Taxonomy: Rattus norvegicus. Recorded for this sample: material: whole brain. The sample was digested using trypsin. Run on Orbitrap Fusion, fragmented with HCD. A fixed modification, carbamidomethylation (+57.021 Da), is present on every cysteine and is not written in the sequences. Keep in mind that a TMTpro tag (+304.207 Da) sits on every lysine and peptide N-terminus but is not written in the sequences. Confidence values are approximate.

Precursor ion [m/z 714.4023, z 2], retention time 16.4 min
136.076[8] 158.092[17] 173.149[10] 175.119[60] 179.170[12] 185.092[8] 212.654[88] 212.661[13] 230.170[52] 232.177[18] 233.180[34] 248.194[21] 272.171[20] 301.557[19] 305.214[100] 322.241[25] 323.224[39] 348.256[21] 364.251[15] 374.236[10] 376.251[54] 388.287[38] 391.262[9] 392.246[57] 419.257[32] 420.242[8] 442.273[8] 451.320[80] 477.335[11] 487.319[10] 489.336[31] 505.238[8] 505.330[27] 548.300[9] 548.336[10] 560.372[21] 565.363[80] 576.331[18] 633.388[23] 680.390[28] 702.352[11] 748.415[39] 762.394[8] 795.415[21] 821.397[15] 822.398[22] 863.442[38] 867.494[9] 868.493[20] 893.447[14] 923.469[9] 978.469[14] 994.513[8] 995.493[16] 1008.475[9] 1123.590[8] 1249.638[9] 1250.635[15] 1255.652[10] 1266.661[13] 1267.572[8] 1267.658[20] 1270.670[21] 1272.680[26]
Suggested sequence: SLQDDNK (confidence 99%)
Mods: only the fixed ones
Monoisotopic mass: 1426.7913 Da
Matched intensity: 36%
Bond coverage: 6 of 6
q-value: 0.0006
What each peak is: 305.214 -> tag ion; 451.320 -> y1; 565.363 -> y2; 392.246 -> b1; 748.415 -> b4; 863.442 -> b5; 680.390 -> y3; 505.330 -> b2; 633.388 -> b3; 795.415 -> y4; 364.251 -> a1; 477.335 -> a2; 487.319 -> b2-H2O; 548.336 -> y2-NH3; 923.469 -> y5